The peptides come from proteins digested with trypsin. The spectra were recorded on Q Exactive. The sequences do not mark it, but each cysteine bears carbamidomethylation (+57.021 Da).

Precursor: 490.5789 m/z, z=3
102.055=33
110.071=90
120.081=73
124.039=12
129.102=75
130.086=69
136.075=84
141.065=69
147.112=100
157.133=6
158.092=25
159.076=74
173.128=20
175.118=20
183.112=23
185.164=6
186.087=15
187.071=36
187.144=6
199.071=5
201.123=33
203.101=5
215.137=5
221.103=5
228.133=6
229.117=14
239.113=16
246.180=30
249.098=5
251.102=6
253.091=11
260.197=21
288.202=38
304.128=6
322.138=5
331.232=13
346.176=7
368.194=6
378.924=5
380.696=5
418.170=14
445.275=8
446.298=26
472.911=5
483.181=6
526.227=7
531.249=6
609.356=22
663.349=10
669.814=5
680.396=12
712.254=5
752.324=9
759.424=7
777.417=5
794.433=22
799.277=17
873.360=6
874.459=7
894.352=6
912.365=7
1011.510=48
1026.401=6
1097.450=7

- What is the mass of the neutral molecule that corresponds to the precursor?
  1468.715 Da, found by subtracting 1.00728 from the m/z and multiplying the difference by 3.

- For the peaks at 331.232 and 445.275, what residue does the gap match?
  Between the peaks lies a gap of 114.043, matching asparagine (N), for which the residue mass is 114.043.

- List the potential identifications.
  LDTEHDNSLNALK
Conf.: confident

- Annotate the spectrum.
  147.11 -> y1, 260.20 -> y2, 331.23 -> y3, 445.28 -> y4, 759.42 -> y7, 874.46 -> y8, 1011.51 -> y9, 229.12 -> b2, 912.37 -> b8, 129.10 -> y1-H2O, 130.09 -> y1-NH3, 669.81 -> y12-H2O++, 894.35 -> b8-H2O, 201.12 -> a2, 483.18 -> DTEH internal, 102.06 -> imm(E), 110.07 -> imm(H)
Looks chimeric with: GENAYSIVK/2 at m/z 490.76, with 187.07 -> b2, 246.18 -> y2, 446.30 -> y4, 609.36 -> y5, 680.40 -> y6, 794.43 -> y7